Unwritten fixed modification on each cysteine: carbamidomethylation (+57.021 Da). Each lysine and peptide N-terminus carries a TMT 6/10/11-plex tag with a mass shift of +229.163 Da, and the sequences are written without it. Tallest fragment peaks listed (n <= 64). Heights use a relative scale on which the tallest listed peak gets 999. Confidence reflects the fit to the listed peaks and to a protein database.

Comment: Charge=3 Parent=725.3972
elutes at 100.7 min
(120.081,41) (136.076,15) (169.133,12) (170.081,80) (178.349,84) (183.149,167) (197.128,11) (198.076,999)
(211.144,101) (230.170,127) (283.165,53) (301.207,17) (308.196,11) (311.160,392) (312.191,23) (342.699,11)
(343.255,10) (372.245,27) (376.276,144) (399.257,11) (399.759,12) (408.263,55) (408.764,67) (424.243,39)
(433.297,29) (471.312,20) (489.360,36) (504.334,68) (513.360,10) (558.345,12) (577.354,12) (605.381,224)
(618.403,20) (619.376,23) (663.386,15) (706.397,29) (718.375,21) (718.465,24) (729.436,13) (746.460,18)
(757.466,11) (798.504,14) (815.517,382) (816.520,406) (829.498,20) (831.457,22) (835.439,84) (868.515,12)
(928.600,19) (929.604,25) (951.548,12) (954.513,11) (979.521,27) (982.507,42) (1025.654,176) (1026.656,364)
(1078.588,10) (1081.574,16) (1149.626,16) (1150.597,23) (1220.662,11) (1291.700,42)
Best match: ISFEEFVSLM[+15.9949]QELK
Confidence in the match: 0.90
PTMs: oxidation on M10
Formula: C94[13C]8H162N18[15N]2O29S
Monoisotopic mass: 2173.1746 Da
Mass error: -2.2 ppm
Backbone bonds with an ion: 10 of 13
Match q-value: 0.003
Precursor neutral mass: 2173.170 Da
Order taken from the database: S2-F3, S8-M10
What each peak is:
- y1, 376.276
- y2, 489.360
- y3, 618.403
- y4, 746.460
- b1, 343.255
- b3, 577.354
- b4, 706.397
- b5, 835.439
- b6, 982.507
- b7, 1081.574
- y4-NH3, 729.436
- y5-CH4SO, 829.498
- b8-H2O, 1150.597
- a6, 954.513
- F immonium, 120.081
- cleaved tag, 230.170
Apparently also in the isolation window: AAVSCLWGK [z=2] - b2 372.245, y2 433.297, b3 471.312, b4 558.345, y3 619.376, b5 718.375, b6 831.457, y6 979.521, y7 1078.588, y8 1149.626

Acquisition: Species in the dataset: Homo sapiens and Mus musculus. Conditions of this sample: material: patient-derived xenograft tumor; clinical group: ER-positive breast cancer; fraction: 05. Proteolysis: trypsin. Data were collected with HCD fragmentation on LTQ Orbitrap.